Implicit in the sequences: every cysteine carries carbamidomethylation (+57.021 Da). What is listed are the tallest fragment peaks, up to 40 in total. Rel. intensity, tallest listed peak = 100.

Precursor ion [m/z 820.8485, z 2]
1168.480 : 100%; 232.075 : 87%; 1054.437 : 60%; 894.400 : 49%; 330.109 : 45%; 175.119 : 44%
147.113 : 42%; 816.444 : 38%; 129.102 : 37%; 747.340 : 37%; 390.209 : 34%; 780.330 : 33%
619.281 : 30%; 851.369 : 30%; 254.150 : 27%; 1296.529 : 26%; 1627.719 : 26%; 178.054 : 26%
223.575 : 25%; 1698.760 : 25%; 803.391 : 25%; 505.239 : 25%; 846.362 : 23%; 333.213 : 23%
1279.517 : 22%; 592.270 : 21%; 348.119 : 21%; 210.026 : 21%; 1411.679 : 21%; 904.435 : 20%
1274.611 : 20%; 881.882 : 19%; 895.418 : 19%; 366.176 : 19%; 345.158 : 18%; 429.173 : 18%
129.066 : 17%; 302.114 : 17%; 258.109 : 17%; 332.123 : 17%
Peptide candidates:
1) ACLQNCFQNDTNR (confidence 0.99)
Molecular formula: C64H101N23O24S2 | Monoisotopic mass: 1639.6831 Da | Precursor error: -0.4 ppm | Explained intensity: 44% | Bond coverage: 10 of 12 | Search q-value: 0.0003 | Protein: Exocyst complex component SEC5 (SEC5, P89102) | Taxon: Saccharomyces cerevisiae | Observed mass: 1639.682 Da
Ions assigned:
1168.480 : 100% (y9); 232.075 : 87% (b2); 1054.437 : 60% (y8); 894.400 : 49% (y7); 330.109 : 45% (none); 175.119 : 44% (y1)
147.113 : 42% (none); 816.444 : 38% (none); 129.102 : 37% (none); 747.340 : 37% (y6); 390.209 : 34% (y3); 780.330 : 33% (none)
619.281 : 30% (y5); 851.369 : 30% (none); 254.150 : 27% (none); 1296.529 : 26% (y10); 1627.719 : 26% (none); 178.054 : 26% (none)
223.575 : 25% (none); 1698.760 : 25% (none); 803.391 : 25% (none); 505.239 : 25% (y4); 846.362 : 23% (none); 333.213 : 23% (none)
1279.517 : 22% (y10-NH3); 592.270 : 21% (none); 348.119 : 21% (none); 210.026 : 21% (none); 1411.679 : 21% (none); 904.435 : 20% (none)
1274.611 : 20% (none); 881.882 : 19% (none); 895.418 : 19% (none); 366.176 : 19% (none); 345.158 : 18% (b3); 429.173 : 18% (none)
129.066 : 17% (none); 302.114 : 17% (none); 258.109 : 17% (none); 332.123 : 17% (none)

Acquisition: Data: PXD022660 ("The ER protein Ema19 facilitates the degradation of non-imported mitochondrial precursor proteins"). The study's record names Chlamydomonas reinhardtii and Saccharomyces cerevisiae. Sample details: material: cell lysate; medium: full medium with 2% glucose; extract: GFP-Trap co-immunoprecipitation, on-bead tryptic digest. The proteins underwent trypsin digestion. The measurements were made on Q Exactive HF. Fragment m/z values are singly charged equivalents where a charge could be assigned, and as recorded otherwise.